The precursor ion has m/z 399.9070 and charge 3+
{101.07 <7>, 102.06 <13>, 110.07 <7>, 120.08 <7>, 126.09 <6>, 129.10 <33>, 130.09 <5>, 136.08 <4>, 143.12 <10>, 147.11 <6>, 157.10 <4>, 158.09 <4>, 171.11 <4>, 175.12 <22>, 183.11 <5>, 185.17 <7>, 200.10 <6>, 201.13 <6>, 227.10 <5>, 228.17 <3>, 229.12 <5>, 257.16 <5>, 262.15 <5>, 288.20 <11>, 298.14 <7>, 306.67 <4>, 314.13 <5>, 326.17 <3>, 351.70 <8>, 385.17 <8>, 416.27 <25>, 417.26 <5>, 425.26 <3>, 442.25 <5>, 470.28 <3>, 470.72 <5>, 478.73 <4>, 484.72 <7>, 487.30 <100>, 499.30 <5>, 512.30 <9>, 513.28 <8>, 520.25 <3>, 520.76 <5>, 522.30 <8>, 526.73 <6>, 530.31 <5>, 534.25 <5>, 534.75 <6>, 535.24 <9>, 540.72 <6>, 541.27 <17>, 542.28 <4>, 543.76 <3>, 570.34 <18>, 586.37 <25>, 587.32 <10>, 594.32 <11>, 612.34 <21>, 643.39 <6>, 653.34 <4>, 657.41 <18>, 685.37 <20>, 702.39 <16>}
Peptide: VKSPEAVAQLR
Match confidence: 99%
Modified residues: none; Elemental formula: C52H92N16O16; Monoisotopic mass: 1196.6877 Da; Precursor error: +9.5 ppm; Share of listed intensity explained: 51%; Backbone bonds with an ion: 8 of 10; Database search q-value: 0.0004; Measured neutral mass: 1196.699 Da; Order not shown by the fragments: V1-K2, P4-E5
Marked peaks:
- 175.12: y1+ +R
- 288.20: y2+ +L
- 416.27: y3+ +Q
- 487.30: y4+ +A
- 586.37: y5+ +V
- 657.41: y6+ +A
- 442.25: y8++ +PE
- 228.17: b2+ +VK
- 612.34: b6+
- 306.67: b6++
- 512.30: b10++
- 158.09: y1-NH3+
- 262.15: b5-H2O++
- 594.32: b6-H2O+
- 143.12: AV-CO internal
- 171.11: AV internal
- 200.10: AQ internal
- 227.10: PE internal
- 298.14: PEA internal
- 385.17: SPEA internal
- 101.07: Q immonium
- 102.06: E immonium

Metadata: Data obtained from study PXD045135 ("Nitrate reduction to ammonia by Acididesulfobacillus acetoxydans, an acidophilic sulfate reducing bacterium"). The sample comes from Acididesulfobacillus acetoxydans. Experimental condition: strain: DSM 29876; material: cells; medium: anoxic basal medium with glycerol and yeast extract; time: mid-exponential phase; treatment: nitrate as electron acceptor (20 mM nitrate). Cleaved with trypsin. The measurements used Orbitrap Exploris 480 as the mass spectrometer and HCD for fragmentation.